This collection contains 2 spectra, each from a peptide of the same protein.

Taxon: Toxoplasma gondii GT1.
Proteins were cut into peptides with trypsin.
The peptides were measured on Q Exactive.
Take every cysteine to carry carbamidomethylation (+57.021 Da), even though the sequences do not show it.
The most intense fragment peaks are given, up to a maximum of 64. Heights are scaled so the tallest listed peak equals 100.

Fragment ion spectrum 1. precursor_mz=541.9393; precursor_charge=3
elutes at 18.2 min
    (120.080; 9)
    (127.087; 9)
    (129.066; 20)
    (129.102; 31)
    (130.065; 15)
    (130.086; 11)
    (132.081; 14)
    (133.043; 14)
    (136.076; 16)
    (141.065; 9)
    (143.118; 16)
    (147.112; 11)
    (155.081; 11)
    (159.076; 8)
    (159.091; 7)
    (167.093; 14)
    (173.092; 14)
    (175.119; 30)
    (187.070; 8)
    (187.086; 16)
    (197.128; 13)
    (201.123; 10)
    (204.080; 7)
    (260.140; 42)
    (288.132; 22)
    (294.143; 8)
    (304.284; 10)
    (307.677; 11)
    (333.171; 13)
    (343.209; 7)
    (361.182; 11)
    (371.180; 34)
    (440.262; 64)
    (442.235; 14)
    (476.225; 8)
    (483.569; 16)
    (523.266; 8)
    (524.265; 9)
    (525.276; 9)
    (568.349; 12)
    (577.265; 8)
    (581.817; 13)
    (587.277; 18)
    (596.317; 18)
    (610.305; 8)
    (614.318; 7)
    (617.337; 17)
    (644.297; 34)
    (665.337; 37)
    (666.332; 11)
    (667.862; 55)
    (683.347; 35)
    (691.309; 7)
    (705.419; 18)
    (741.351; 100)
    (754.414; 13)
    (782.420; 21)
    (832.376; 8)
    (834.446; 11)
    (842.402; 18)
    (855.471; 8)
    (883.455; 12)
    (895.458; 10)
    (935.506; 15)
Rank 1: RSPPSASVTPGPEGER [confident, 99%]
Ion assignments: 175.119 is y1 +R, 361.182 is y3 +GE, 587.277 is y5 +PE, 294.143 is y5++, 644.297 is y6 +G, 741.351 is y7 +P, 371.180 is y7++, 842.402 is y8 +T, 525.276 is b5, 596.317 is b6 +A, 683.347 is b7 +S, 782.420 is b8 +V, 883.455 is b9 +T, 442.235 is b9++, 665.337 is b7-H2O, 333.171 is b7-H2O++, 855.471 is a9

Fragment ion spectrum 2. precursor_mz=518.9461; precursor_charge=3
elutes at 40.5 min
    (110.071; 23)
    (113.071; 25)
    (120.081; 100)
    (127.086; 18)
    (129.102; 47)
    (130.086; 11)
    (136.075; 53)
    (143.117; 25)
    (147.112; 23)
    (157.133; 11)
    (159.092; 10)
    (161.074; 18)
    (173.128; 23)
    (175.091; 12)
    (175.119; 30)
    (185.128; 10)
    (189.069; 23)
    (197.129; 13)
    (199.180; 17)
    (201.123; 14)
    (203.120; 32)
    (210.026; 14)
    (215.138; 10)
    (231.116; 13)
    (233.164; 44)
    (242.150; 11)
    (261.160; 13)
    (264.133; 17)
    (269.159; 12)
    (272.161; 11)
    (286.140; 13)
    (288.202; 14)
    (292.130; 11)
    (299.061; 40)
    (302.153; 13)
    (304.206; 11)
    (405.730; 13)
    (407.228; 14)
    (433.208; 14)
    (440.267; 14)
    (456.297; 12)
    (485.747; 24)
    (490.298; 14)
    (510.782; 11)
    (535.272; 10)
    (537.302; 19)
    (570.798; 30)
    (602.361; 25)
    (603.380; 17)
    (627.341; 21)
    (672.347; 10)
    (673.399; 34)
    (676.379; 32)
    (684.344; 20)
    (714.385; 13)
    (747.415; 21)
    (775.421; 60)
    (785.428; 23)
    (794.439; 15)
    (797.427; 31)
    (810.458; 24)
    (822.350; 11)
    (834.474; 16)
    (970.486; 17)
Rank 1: GMLLAVCHAAAALTR [confident, 99%]
Ion assignments: 175.119 is y1 +R, 602.361 is y6, 673.399 is y7 +A, 810.458 is y8 +H, 405.730 is y8++, 970.486 is y9 +C, 485.747 is y9++, 570.798 is y11++ +AV, 627.341 is y12++ +L, 189.069 is b2 +GM, 302.153 is b3 +L, 161.074 is a2, 110.071 is immonium H

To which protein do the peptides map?
HECT-type E3 ubiquitin transferase (TGGT1_295710, S7UJ61).